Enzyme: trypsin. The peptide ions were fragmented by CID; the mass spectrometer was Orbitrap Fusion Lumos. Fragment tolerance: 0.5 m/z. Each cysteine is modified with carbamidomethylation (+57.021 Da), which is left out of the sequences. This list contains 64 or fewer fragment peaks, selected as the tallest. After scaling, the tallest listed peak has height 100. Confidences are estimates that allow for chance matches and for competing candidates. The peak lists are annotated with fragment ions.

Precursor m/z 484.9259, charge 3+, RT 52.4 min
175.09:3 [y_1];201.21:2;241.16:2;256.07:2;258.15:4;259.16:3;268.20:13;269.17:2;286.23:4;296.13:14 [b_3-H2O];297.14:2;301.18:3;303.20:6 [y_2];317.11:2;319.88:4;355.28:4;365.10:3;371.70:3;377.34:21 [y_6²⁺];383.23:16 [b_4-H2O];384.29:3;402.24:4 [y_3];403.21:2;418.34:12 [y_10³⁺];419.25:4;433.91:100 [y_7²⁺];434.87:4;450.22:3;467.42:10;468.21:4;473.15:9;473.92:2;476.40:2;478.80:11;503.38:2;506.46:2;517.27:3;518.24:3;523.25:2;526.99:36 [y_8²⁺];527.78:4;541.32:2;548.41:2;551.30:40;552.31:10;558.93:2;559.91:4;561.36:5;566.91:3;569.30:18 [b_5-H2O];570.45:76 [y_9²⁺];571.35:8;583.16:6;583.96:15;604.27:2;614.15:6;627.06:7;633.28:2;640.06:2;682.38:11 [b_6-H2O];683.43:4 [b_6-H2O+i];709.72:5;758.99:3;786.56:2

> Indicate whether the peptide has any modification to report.
None.

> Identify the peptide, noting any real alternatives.
EAISWLDHVVQR
Confidence: 0.99

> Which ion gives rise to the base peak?
m/z 433.91 = y_7²⁺; the last 7 residues (LDHVVQR), charge 2+.

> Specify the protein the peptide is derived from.
YprB ribonuclease H-like domain-containing protein (L860_00875, A0A9X5R3N7), residues 527 to 538; it is shared, with other genes numbering 1.

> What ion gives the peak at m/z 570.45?
At m/z 570.45: y_9²⁺, corresponding to the last 9 residues (SWLDHVVQR), charge 2+.

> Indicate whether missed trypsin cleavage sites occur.
There are none.